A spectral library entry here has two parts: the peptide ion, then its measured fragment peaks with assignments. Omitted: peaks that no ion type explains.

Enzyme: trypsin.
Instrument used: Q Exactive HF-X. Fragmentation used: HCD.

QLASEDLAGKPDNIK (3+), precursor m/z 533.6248
101.0726;11[a1] 102.0566;8[imm. E] 129.0677;12[int AG]
129.1040;89[y1-H2O] 130.0881;24[y1-NH3] 131.0831;15[int AS-CO]
141.0677;13[int AS-H2O] 147.1147;41[y1] 157.1355;7[int LA-CO]
159.0786;16[int AS] 185.1309;20[int LA] 186.1257;28[int GK]
189.0894;9[int SE-CO] 199.0740;7[int SE-H2O] 201.1258;9[int DL-CO]
214.1578;46[a2] 217.0846;12[int SE] 224.1423;16[b2-H2O]
225.1259;16[b2-NH3] 228.1368;5[int NI] 229.1210;7[int DL]
242.1532;16[b2] 245.0798;10[int ED] 257.1644;6[int AGK]
260.2002;7[y2] 295.1803;7[b3-H2O] 296.1630;10[b3-NH3]
327.1336;12[int PDN] 332.1129;29[int SED] 357.2206;5[y3-NH3]
374.2444;20[y3] 386.2261;7[y7^2] 403.1509;16[int ASED]
421.7453;20[y8^2] 440.2206;11[int PDNI] 445.1974;5[int SEDL]
478.2885;28[y9^2] 511.2573;8[b5-H2O] 527.6207;71[precursor-H2O^3]
535.8021;27[y10^2] 568.3168;5[y5-H2O] 586.3267;100[y5]
591.3217;9[y11-H2O^2] 626.2850;54[b6-H2O] 634.8335;5[y12-H2O^2]
643.8412;70[y12^2] 670.3514;8[y13-H2O^2] 679.3598;59[y13^2]
714.4225;9[y6] 739.3710;21[b7-H2O] 771.4456;56[y7]
810.4080;13[b8-H2O] 842.4835;45[y8] 867.4304;10[b9-H2O]
955.5684;7[y9] 1070.5958;8[y10]
Match probability: 99%